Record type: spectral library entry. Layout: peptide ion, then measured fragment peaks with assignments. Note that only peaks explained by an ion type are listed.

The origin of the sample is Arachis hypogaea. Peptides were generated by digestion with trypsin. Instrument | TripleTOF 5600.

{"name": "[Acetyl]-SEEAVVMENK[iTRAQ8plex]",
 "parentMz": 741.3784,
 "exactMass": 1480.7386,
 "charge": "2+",
 "moz": [241.0828, 259.0942, 388.1384, 451.3165, 459.1766, 558.2472, 565.3571, 657.2996, 694.4095, 825.4570, 924.5156, 1023.6009],
 "y": [33, 38, 91, 22, 100, 51, 26, 10, 25, 37, 50, 7],
 "label": ["b2-H2O", "b2", "b3", "y1", "b4", "b5", "y2", "b6", "y3", "y4", "y5", "y6"]}
Posterior probability: 99%

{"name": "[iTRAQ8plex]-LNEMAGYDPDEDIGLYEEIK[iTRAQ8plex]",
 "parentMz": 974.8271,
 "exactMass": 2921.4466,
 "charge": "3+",
 "moz": [136.0755, 213.0865, 305.2105, 342.1266, 418.2930, 422.1554, 451.3114, 532.3310, 564.3934, 661.3892, 675.4339, 693.4498, 792.4171, 804.4712, 822.4887, 863.4565, 920.4764, 985.5471, 1083.5321, 1155.6287, 1198.5579],
 "y": [95, 25, 34, 25, 39, 21, 100, 47, 26, 31, 21, 30, 32, 21, 45, 46, 47, 30, 30, 25, 90],
 "label": ["immonium Y", "internal DP", "cleaved tag", "internal PDE", "b1", "internal YEE", "y1", "b2", "y2", "b3", "y3-H2O", "y3", "b4", "y4-H2O", "y4", "b5", "b6", "y5", "b7", "y7", "b8"]}
Posterior probability: 99%

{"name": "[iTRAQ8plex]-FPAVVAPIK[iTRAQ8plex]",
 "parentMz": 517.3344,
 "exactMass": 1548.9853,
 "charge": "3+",
 "moz": [169.0970, 183.1498, 211.1465, 268.1659, 305.2122, 424.2862, 451.3176, 452.2828, 549.3327, 564.3984, 592.3779, 620.3729, 661.4559, 719.4394, 732.5042],
 "y": [8, 19, 3, 3, 12, 15, 35, 100, 4, 16, 11, 71, 40, 41, 4],
 "label": ["internal PA", "internal PI-CO", "internal PI", "internal PAV", "cleaved tag", "a1", "y1", "b1", "b2", "y2", "a3", "b3", "y3", "b4", "y4"]}
Posterior probability: 99%